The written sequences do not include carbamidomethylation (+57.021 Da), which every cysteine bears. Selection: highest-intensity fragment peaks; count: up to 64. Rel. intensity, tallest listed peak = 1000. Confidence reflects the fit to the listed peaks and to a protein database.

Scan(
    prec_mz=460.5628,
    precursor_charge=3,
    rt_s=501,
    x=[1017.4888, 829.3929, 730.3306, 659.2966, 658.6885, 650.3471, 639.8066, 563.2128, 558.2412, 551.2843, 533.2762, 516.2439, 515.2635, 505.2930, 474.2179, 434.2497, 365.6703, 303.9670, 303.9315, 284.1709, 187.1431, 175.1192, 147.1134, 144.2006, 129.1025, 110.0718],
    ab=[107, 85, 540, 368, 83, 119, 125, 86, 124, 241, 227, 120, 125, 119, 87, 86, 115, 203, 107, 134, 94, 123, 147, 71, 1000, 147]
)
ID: KAYSTVATNCHK (prob. 0.99)
Modified residues: only the fixed ones; Calculated monoisotopic mass: 1378.6663 Da; Mass error: +0.2 ppm; Matched intensity: 70%; Backbone bonds with an ion: 7 of 11; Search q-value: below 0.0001; From protein: Titin (Ttn, A2ASS6)
Labelled peaks: {"H immonium": 110.0718, "y1-H2O": 129.1025, "y1": 147.1134, "y2": 284.1709, "y6++": 365.6703, "b5-H2O": 533.2762, "b5": 551.2843, "y4": 558.2412, "b6": 650.3471, "y5": 659.2966, "y6": 730.3306, "y7": 829.3929, "y9": 1017.4888}

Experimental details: The sample derives from Mus musculus. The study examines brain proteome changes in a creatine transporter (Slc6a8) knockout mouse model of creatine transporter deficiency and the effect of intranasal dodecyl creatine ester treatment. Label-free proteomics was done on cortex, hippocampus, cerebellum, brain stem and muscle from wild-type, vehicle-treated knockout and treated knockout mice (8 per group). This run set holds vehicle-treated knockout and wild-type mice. Enzyme: trypsin. Fragmentation: HCD; instrument: Q Exactive HF.